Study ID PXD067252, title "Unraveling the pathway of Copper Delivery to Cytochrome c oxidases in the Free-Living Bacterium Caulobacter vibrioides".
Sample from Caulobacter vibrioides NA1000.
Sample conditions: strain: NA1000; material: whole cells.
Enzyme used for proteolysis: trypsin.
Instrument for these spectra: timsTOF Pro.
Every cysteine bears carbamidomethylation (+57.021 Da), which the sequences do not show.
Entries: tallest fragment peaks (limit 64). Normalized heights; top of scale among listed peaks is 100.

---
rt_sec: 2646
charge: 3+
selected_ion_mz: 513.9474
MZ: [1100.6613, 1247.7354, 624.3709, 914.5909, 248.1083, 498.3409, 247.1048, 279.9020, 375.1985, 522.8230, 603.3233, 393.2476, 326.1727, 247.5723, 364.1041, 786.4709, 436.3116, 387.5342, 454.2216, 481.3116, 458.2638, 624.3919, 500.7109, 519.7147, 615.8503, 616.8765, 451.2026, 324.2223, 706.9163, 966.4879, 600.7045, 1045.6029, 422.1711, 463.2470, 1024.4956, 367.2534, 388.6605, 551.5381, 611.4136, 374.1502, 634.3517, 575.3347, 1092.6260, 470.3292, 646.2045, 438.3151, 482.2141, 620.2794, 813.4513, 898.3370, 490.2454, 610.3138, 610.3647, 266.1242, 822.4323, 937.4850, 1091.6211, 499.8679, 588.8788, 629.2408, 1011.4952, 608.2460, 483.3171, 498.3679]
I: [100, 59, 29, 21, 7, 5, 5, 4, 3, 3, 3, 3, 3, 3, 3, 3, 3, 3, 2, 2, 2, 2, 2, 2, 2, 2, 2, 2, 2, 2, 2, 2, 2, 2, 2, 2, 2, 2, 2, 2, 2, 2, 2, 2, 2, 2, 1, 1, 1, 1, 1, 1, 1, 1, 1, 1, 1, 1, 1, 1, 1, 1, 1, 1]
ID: EYFGEFRLPLLR, 0.90
Calculated mass: 1538.8245 Da | Matched intensity: 68% | From protein: TonB-dependent outer membrane receptor ChvT (chvT, A0A0H3CCA6) | Protein's organism: Caulobacter vibrioides | Order taken from the database: E1-Y2, G4-E5, F6-R7, P9-R12
Ions assigned:
- 1100.6613: y9
- 1247.7354: y10
- 624.3709: y10++
- 914.5909: y7
- 498.3409: y4
- 481.3116: y4-NH3
- 615.8503: y10-NH3++
- 422.1711: b3-H2O
- 1024.4956: b8-H2O
- 611.4136: y5
- 490.2454: internal GEFR
- 608.2460: b5-H2O